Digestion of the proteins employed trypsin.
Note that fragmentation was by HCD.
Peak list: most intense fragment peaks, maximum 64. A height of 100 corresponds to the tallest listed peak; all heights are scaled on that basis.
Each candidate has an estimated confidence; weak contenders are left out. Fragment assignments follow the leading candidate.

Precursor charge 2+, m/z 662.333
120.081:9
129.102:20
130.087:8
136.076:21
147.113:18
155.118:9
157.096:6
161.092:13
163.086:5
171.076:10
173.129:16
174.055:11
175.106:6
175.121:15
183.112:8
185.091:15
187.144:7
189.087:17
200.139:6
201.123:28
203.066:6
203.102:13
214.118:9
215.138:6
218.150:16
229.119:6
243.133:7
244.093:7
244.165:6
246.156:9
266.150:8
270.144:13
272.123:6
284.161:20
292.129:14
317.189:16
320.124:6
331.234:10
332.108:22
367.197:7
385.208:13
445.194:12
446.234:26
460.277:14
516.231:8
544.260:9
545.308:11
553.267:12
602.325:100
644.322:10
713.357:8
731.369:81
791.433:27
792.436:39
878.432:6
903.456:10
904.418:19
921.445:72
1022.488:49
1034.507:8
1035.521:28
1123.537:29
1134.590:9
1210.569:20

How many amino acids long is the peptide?
Residue count: 12.

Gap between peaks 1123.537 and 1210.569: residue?
Between the peaks lies a gap of 87.032, matching serine (S), for which the residue mass is 87.032.

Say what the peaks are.
602.325 (y6), 731.369 (y7), 921.445 (y8), 1022.488 (y9), 1123.537 (y10), 201.123 (b2), 446.234 (y4), 284.161 (b3-H2O), 129.102 (GV-CO internal), 1210.569 (y11), 904.418 (y8-NH3), 189.087 (ST internal), 173.129 (a2), 317.189 (y3), 175.121 (y1), 185.091 (TT-H2O internal), 292.129 (TW[+3.9949] internal), 161.092 (ST-CO internal), 203.102 (TT internal), 385.208 (b4-H2O), 553.267 (y10-H2O++), 545.308 (y5), 171.076 (ST-H2O internal), 246.156 (y2), 713.357 (y7-H2O), 183.112 (b2-H2O), 175.106 (TT-CO internal), 272.123 (EAA internal), 229.119 (VE internal), 157.096 (GV internal), 878.432 (b8), 320.124 (W[+3.9949]E internal)

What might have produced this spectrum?
LSTTW[+3.9949]EGVEAAR, good

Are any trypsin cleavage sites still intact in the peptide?
No missed sites.

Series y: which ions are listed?
y1, y2, y3, y4, y5, y6, y7, y8, y9, y10 and y11.

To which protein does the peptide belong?
Transaldolase (Taldo1, A0A2B4SIB9), residues 133 to 144.

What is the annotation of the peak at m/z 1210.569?
Peak at m/z 1210.569, assigned y11: the last 11 residues (STTWEGVEAAR), charge 1+.